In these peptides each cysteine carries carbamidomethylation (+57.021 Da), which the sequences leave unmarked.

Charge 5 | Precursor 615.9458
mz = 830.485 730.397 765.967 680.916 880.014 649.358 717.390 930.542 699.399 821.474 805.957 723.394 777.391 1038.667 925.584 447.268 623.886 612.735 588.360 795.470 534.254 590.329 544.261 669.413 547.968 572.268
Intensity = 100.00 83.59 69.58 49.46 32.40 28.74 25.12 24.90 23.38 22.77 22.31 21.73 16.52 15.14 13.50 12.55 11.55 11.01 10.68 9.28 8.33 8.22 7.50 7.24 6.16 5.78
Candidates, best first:
#1 QVFDEEVKQITVEAVNAHLDILRPAIK: 0.90
Cleavages seen: 10 of 26
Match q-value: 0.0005
Precursor neutral mass: 3074.693 Da
Peak labels: 588.360 (y10 2+), 590.329 (y26 5+), 623.886 (y11 2+), 680.916 (y12 2+), 765.967 (y14 2+), 821.474 (y15-H2O 2+), 830.485 (y15 2+), 880.014 (y16 2+), 925.584 (y8), 930.542 (y17 2+), 1038.667 (y9)

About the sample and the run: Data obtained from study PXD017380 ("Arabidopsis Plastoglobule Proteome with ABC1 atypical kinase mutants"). The origin of the sample is Arabidopsis thaliana. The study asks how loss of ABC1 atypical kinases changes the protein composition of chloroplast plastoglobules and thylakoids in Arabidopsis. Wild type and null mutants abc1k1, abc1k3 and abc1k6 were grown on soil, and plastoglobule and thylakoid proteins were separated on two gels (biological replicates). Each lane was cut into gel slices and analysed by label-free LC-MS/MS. The sample: strain: Col-0; time: 2.5 weeks growth; medium: soil, 16 hour photoperiod. The digestion used trypsin. Analysis was carried out on Q Exactive.